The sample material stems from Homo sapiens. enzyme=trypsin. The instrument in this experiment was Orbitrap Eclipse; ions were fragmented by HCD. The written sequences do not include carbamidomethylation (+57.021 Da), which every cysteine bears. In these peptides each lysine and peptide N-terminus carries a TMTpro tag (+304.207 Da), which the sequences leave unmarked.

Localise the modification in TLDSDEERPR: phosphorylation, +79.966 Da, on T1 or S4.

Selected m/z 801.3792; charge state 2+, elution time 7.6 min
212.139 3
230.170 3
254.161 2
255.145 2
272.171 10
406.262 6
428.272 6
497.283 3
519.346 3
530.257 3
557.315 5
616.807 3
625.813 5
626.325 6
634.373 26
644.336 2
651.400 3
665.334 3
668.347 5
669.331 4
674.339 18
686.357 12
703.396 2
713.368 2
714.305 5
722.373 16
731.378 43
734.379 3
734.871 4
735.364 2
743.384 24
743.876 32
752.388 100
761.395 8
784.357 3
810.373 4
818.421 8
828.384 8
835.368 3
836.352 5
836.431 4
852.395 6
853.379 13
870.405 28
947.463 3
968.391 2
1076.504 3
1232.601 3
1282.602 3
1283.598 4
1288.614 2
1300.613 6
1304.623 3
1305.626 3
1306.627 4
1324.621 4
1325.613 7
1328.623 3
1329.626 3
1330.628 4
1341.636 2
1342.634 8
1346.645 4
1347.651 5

A modification at S4 accounts for b(1)+ at 406.262, b(2)+ at 519.346 and b(3)+ at 634.373, whereas one at T1 does not. With the modification at S4, the peptide reads TLDS[+79.9663]DEERPR.

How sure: 0.99
Assignments:
| m/z | ion |
|---|---|
| 272.171 | y(2)+ |
| 428.272 | y(3)+ |
| 557.315 | y(4)+ |
| 686.357 | y(5)+ |
| 968.391 | y(7)+ |
| 406.262 | b(1)+ |
| 519.346 | b(2)+ |
| 634.373 | b(3)+ |
| 254.161 | y(2)-H2O+ |
| 255.145 | y(2)-NH3+ |
| 668.347 | y(5)-H2O+ |
| 669.331 | y(5)-NH3+ |
| 784.357 | y(6)-NH3+ |
| 870.405 | y(7)-H3PO4+ |
| 703.396 | b(4)-H3PO4+ |
| 818.421 | b(5)-H3PO4+ |
| 947.463 | b(6)-H3PO4+ |
| 1076.504 | b(7)-H3PO4+ |
| 1232.601 | b(8)-H3PO4+ |
| 616.807 | b(8)-H3PO4++ |
| 665.334 | b(9)-H3PO4++ |
| 752.388 | parent-H3PO4++ |